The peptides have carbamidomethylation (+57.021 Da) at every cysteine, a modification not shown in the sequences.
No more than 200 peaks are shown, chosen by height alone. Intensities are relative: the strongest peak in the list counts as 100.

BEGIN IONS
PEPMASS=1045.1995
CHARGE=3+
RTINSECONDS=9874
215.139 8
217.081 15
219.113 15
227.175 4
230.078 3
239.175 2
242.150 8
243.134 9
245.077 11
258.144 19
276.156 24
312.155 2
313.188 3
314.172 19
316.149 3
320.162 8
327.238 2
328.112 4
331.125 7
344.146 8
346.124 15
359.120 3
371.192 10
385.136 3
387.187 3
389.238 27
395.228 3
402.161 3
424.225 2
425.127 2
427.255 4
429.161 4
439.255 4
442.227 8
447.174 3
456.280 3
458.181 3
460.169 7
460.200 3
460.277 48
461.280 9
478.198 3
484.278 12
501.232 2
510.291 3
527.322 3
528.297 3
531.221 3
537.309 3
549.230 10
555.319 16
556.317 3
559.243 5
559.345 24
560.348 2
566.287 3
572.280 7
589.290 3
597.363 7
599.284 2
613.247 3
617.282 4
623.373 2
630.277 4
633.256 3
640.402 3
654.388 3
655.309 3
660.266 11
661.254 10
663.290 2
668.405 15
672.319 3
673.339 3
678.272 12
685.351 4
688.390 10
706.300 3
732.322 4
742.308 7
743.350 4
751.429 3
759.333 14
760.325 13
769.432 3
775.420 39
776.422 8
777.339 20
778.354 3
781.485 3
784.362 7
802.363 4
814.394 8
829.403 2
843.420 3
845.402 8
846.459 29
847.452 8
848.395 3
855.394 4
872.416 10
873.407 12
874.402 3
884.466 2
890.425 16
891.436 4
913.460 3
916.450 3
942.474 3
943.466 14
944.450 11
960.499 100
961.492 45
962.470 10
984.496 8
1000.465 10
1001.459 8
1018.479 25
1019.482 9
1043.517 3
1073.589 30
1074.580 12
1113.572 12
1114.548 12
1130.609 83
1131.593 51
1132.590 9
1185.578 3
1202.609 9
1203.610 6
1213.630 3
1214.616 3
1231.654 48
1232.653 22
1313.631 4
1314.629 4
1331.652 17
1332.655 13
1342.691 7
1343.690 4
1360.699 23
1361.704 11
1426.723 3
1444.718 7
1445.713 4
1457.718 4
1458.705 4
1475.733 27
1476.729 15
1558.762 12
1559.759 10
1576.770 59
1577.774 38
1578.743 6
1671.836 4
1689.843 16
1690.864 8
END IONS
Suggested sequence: AFTNDEVLAGLAELITDETGINASEVALEK (firm)
PTMs: none | Elemental formula: C136H221N33O51 | Calculated mass: 3132.5714 Da | Precursor error: +1.7 ppm | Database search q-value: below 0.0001 | From protein: Acyl carrier protein (NMQ05_08230, A0ACD4BAD9) | Residues: 2-31 | Observed mass: 3132.577 Da | Residues the ladder does not order: A1-F2, N4-D5, A9-G10, L11-A12, E29-K30
Fragment ions: y9 = 960.499, y11 = 1130.609, y15 = 1576.770, y12 = 1231.654, y4 = 460.277, y7 = 775.420, y15 M+1 = 1577.774, y10 = 1073.589, y8 = 846.459, y14 = 1475.733, y3 = 389.238, b10 = 1018.479, y2 = 276.156, y5 = 559.345, y13 = 1360.699, y12 M+1 = 1232.653, b7 = 777.339, y2-H2O = 258.144, internal-LAE = 314.172, b13 = 1331.652, b8 = 890.425, y16 = 1689.843, b2 = 219.113, internal-TDE = 346.124, y14 M+1 = 1476.729, internal-TD = 217.081, b7-H2O = 759.333, b13 M+1 = 1332.655, b7-NH3 = 760.325, b11-H2O = 1113.572, b8-NH3 = 873.407, b6 = 678.272, y15-H2O = 1558.762, b11-NH3 = 1114.548, b6-H2O = 660.266, y13 M+1 = 1361.704, internal-DE = 245.077, b6-NH3 = 661.254, b5 = 549.230, internal-GLAE = 371.192, y6 = 688.390, y15-H2O M+1 = 1559.759, b10-H2O = 1000.465, b8-H2O = 872.416, b10 M+1 = 1019.482, b12 = 1202.609, y4 M+1 = 461.280, internal-EL = 243.134, internal-IT = 215.139, internal-LAG = 242.150, internal-DEV = 344.146, y7 M+1 = 776.422, b3 = 320.162, y13-H2O = 1342.691, internal-TND = 331.125, b14 = 1444.718, internal-TNDE = 460.169, b12 M+1 = 1203.610, internal-LAEL = 427.255, b13-NH3 = 1314.629, internal-TDE-H2O = 328.112, b13-H2O = 1313.631, y14-H2O = 1457.718, y13-H2O M+1 = 1343.690, internal-LI = 227.175, b14 M+1 = 1445.713, y16-H2O = 1671.836, y12-H2O = 1213.630, internal-ASEV = 387.187, internal-TDET = 447.174, y12-NH3 = 1214.616, b5-H2O = 531.221, internal-NDE = 359.120, internal-NASE = 402.161, b8-NH3 M+1 = 874.402, b12-NH3 = 1185.578, y10-H2O(2+) = 528.297, internal-SEV = 316.149, b14-H2O = 1426.723, internal-ND = 230.078, internal-AGLA = 313.188, y5 M+1 = 560.348

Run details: Biological source: Microbacterium sp. Sample conditions: strain: Viu2A. Proteins were subjected to digestion with trypsin. Spectra were acquired on Q Exactive HF.